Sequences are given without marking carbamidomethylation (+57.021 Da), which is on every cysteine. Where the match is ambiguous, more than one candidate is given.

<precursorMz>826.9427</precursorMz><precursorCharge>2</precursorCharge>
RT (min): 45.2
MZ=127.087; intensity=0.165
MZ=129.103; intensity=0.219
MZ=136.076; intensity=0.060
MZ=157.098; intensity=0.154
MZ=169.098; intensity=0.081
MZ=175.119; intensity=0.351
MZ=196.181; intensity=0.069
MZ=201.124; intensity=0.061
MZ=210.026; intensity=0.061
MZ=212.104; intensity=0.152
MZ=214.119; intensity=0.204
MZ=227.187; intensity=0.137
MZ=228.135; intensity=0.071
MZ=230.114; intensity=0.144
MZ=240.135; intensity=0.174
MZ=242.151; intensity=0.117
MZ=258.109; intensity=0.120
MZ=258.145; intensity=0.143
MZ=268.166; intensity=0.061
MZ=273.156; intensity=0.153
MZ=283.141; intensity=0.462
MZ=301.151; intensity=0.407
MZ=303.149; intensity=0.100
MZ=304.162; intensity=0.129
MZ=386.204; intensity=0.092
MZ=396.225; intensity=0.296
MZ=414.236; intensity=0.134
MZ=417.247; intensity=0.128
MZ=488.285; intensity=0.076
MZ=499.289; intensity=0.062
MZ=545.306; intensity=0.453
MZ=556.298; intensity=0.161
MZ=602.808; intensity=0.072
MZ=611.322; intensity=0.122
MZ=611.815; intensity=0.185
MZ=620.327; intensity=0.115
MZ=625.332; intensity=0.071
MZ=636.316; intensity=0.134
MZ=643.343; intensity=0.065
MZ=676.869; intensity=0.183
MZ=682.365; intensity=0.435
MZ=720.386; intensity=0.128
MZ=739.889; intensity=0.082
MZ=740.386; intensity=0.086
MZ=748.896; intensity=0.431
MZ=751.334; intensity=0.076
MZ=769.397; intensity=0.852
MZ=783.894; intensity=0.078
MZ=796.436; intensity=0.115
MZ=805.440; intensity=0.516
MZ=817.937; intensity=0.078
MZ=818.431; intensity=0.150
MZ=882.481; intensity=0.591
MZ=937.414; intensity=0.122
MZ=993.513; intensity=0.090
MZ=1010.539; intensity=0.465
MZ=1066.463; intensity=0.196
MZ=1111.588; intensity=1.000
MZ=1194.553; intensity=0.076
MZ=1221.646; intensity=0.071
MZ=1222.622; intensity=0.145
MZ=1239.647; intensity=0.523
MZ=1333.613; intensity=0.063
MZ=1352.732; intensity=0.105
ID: (carb)-LGSLQTQLSHGAIER [0.90]
PTMs: carbamylation on the N-terminus; Chemical formula: C69H117N23O24; Calculated monoisotopic mass: 1651.8642 Da; Mass error: +4.0 ppm; Explained intensity: 81%; Backbone bonds with an ion: 14 of 14
Interpreted peaks:
* 1111.588 = y10
* 769.397 = y7
* 882.481 = y8
* 1239.647 = y11
* 1010.539 = y9
* 283.141 = b3-H2O
* 545.306 = y5
* 682.365 = y6
* 748.896 = y14^2+
* 301.151 = b3
* 175.119 = y1
* 396.225 = b4-H2O
* 129.103 = a1
* 214.119 = b2
* 611.815 = y11-NH3^2+
* 676.869 = y12^2+
* 240.135 = GSL-H2O internal
* 556.298 = y10^2+
* 157.098 = b1
* 273.156 = a3
* 212.104 = QT-H2O internal
* 818.431 = parent-NH3^2+
* 1222.622 = y11-NH3
* 230.114 = QT internal
* 258.145 = GSL internal
* 414.236 = b4
* 304.162 = y2
* 720.386 = y13^2+
* 417.247 = y3
* 611.322 = y11-H2O^2+
* 242.151 = LQ internal
* 620.327 = y11^2+
* 1352.732 = y12
* 386.204 = GSLQ internal
* 993.513 = y9-NH3
* 740.386 = y14-NH3^2+
* 739.889 = b14^2+
* 817.937 = parent-H2O^2+
* 488.285 = y4
* 1221.646 = y11-H2O
* 625.332 = b6-H2O
* 643.343 = b6
* 201.124 = SL internal

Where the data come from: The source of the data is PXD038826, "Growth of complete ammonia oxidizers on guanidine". Species: Candidatus Nitrospira inopinata. Proteolytic enzyme: trypsin. Mass spectrometer Q Exactive HF, fragmentation HCD.